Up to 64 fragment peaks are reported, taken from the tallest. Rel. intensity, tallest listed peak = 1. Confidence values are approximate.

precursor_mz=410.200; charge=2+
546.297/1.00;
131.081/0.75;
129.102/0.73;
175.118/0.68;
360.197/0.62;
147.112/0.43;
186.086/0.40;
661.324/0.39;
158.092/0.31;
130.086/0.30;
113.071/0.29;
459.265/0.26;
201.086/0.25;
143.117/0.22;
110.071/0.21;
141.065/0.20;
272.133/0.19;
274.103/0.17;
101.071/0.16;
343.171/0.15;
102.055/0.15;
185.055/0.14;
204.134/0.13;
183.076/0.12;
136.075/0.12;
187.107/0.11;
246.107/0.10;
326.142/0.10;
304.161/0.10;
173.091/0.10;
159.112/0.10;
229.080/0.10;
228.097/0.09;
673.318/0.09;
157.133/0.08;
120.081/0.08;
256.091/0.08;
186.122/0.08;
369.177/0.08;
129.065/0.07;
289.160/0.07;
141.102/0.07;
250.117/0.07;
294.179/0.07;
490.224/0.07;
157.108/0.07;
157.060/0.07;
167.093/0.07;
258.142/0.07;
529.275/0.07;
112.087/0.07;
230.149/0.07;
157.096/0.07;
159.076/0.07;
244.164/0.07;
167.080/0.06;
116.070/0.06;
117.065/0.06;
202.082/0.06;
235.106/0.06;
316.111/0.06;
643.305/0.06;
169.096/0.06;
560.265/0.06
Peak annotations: 175.118 -> y1 | 289.160 -> y2 | 360.197 -> y3 | 459.265 -> y4 | 546.297 -> y5 | 661.324 -> y6 | 159.076 -> b1 | 274.103 -> b2 | 157.108 -> y1-H2O | 158.092 -> y1-NH3 | 272.133 -> y2-NH3 | 343.171 -> y3-NH3 | 529.275 -> y5-NH3 | 256.091 -> b2-H2O | 131.081 -> a1 | 246.107 -> a2 | 159.112 -> int SV-CO | 169.096 -> int SV-H2O | 186.086 -> int AN | 187.107 -> int SV | 258.142 -> int SVA | 112.087 -> imm(R-NH3)
Top hit: [+57.0215]-TDSVANR
Reliability: 85%
Other possibilities: anything else (prob. 15%)
Modified residues: carbamidomethylation on the N-terminus
Molecular formula: C31H54N12O14
Calculated mass: 818.3882 Da
Explained intensity: 51%
Bonds covered: 6 of 6
Order not shown by the fragments: none

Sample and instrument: The digesting enzyme was trypsin. MS/MS on Q Exactive HF, fragmentation by HCD.